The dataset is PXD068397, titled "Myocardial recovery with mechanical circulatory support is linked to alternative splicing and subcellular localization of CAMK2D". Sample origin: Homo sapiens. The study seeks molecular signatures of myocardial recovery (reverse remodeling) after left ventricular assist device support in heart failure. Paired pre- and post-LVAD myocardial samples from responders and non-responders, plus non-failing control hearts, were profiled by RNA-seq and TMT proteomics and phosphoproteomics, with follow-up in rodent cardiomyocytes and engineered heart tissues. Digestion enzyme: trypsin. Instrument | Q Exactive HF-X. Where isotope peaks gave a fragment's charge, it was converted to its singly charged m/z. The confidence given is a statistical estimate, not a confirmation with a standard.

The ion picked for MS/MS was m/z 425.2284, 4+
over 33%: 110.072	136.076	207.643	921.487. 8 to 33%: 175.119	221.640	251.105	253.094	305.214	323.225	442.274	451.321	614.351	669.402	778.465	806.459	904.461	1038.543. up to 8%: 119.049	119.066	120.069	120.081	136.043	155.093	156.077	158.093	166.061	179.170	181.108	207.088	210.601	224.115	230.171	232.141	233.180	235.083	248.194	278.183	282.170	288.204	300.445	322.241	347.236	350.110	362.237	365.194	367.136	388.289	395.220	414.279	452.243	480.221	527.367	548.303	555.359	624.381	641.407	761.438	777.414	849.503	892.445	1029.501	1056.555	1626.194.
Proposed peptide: [+304.2071]-HLNHDYM[+31.9898]K[+304.2071]
Confidence: 0.90
Molecular formula: C62[13C]14H118N16[15N]4O21S
Theoretical neutral mass: 1696.8852 Da
Cleavages seen: 7 of 7
Taxon: Homo sapiens
Neutral mass: 1696.884 Da
Stretches of unproven order: none
Fragment matches:
imm H 110.072
imm Y 136.076
b5 921.487
y1 451.321
a4 778.465
b1 442.274
intact tag 305.214
b3 669.402
b4 806.459
y2 614.351
b1 2+ 221.640
b5-NH3 904.461
internal-HD 253.094
b2 555.359
a1 414.279
internal-NHD 367.136
a3 641.407
y3 777.414
b4-NH3 2+ 395.220
y5 1029.501
internal-LNHD 480.221
y4 892.445
b5-H2O 2+ 452.243
b2 2+ 278.183
internal-LNH 365.194
a2 527.367